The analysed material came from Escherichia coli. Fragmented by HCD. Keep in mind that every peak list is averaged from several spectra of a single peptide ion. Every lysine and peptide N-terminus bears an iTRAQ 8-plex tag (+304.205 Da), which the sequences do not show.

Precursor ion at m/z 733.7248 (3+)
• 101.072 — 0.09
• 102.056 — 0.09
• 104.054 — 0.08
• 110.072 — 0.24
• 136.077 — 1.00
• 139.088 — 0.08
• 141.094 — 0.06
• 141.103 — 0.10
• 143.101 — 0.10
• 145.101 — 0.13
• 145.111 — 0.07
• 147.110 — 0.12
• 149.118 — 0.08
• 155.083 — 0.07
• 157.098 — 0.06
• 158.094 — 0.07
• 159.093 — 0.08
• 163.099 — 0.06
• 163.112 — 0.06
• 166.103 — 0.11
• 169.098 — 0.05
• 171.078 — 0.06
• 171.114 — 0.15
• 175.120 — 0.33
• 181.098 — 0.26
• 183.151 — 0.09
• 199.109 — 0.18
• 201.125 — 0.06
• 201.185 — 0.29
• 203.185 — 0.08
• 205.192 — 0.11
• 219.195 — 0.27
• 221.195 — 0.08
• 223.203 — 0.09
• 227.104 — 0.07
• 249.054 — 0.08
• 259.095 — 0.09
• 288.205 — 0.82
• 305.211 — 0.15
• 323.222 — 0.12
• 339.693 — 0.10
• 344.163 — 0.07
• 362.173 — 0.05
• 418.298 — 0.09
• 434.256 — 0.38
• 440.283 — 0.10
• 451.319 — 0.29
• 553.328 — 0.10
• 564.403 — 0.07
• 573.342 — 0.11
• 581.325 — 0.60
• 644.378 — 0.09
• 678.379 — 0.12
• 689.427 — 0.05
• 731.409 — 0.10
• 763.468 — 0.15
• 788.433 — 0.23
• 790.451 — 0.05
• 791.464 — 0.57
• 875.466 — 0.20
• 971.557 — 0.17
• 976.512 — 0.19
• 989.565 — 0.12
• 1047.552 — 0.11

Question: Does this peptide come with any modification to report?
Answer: The answer is no.

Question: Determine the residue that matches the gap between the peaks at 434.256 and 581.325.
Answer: The separation is 147.069, consistent with phenylalanine (F) at residue mass 147.068.

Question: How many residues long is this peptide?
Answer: It contains 18 residues.

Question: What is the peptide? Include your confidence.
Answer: EFPLPTYATSGSAGLDLR, 99%

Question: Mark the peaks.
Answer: 102.056 (imm. E), 136.077 (imm. Y), 158.094 (y1-NH3), 171.114 (int. GL), 175.120 (y1), 181.098 (int. PT-H2O), 199.109 (int. PT), 288.205 (y2), 305.211 (cleaved tag), 344.163 (int. PTY-H2O), 362.173 (int. PTY), 434.256 (b1), 553.328 (a2), 573.342 (y5), 581.325 (b2), 644.378 (y6), 678.379 (b3), 731.409 (y7), 763.468 (a4), 788.433 (y8), 791.464 (b4), 875.466 (y9), 971.557 (b6-H2O), 976.512 (y10), 989.565 (b6), 1047.552 (y11)

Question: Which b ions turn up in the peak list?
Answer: b1, b2, b3, b4 and b6.

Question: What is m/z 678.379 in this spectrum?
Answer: The peak at m/z 678.379 is the ion b3, which here means the first 3 residues (EFP), charge 1+.

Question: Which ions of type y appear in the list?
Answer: y1, y2, y5, y6, y7, y8, y9, y10 and y11.

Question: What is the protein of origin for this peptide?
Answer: Deoxyuridine 5'-triphosphate nucleotidohydrolase (dut, P06968), residues 17 to 34.